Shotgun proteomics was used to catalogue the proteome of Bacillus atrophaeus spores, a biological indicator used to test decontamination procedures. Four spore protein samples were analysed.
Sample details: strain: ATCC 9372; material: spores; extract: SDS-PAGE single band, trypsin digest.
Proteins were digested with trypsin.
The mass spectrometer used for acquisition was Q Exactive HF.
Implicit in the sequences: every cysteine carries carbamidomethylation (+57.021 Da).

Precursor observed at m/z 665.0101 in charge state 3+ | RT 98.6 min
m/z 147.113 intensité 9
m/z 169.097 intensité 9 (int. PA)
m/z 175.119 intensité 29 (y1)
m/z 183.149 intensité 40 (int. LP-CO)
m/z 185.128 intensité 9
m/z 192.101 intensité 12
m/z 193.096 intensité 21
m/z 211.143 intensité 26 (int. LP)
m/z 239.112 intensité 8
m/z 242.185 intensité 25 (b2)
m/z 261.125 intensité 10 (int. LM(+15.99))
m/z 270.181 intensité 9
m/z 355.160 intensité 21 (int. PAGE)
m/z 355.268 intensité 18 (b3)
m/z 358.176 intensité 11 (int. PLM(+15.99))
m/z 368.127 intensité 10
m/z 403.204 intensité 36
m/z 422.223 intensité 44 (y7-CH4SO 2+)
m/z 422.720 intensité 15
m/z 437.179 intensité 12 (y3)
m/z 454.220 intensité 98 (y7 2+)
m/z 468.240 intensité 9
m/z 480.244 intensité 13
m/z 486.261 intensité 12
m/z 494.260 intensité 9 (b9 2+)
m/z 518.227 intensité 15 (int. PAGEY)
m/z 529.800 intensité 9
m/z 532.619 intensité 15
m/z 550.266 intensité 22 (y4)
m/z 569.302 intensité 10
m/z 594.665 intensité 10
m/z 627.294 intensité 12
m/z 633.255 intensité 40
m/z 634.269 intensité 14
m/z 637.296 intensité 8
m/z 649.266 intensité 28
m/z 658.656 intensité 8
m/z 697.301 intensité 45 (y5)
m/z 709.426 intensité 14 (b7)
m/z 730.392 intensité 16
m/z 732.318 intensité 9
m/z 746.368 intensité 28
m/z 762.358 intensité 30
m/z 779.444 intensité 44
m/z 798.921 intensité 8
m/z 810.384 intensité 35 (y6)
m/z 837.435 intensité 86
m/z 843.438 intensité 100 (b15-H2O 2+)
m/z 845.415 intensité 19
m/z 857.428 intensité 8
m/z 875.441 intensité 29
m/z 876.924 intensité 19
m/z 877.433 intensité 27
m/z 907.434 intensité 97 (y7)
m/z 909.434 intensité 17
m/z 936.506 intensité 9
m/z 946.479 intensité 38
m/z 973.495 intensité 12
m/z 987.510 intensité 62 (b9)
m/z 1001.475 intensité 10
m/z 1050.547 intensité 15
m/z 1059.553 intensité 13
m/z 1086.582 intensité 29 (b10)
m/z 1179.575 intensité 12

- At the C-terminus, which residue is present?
  Arginine, written R.

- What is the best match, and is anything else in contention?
  LKLPAGEYDVPLM(+15.99)IM(+15.99)DR
Confidence in the match: 99%
Other possibilities: n/a

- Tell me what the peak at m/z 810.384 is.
  m/z: 810.384 | Ion: y6 | Description: the last 6 residues (LMIMDR), charge 1+